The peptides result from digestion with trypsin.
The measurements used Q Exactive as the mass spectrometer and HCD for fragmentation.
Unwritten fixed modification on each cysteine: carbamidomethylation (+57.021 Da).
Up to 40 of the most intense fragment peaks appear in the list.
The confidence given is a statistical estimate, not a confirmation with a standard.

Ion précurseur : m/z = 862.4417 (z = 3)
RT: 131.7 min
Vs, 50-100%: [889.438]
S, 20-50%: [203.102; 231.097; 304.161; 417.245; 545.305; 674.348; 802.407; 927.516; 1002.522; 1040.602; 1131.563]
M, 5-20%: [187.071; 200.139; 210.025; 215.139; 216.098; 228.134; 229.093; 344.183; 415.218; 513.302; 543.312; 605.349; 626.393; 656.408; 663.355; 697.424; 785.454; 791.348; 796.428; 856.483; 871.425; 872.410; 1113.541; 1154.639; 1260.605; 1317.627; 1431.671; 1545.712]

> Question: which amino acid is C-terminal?
Arginine, written R.

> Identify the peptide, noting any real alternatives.
TEIAKLEAALNNGEELSQEQLER
Posterior probability: 99%
Runners-up: none in contention

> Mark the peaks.
889.438 (y7); 1131.563 (y9); 1002.522 (y8); 231.097 (b2); 802.407 (y6); 674.348 (y5); 1040.602 (b10); 927.516 (b9); 304.161 (y2); 417.245 (y3); 545.305 (y4); 203.102 (a2); 1317.627 (y11); 344.183 (b3); 856.483 (b8); 1260.605 (y10); 1154.639 (b11); 415.218 (b4); 1431.671 (y12); 229.093 (internal NN); 200.139 (internal AK); 543.312 (b5); 187.071 (internal GE); 871.425 (y7-H2O); 872.410 (y7-NH3); 663.355 (b13²⁺); 1113.541 (y9-H2O); 228.134 (internal LN); 1545.712 (y13); 216.098 (internal SQ)

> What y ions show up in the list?
y2, y3, y4, y5, y6, y7, y8, y9, y10, y11, y12 and y13.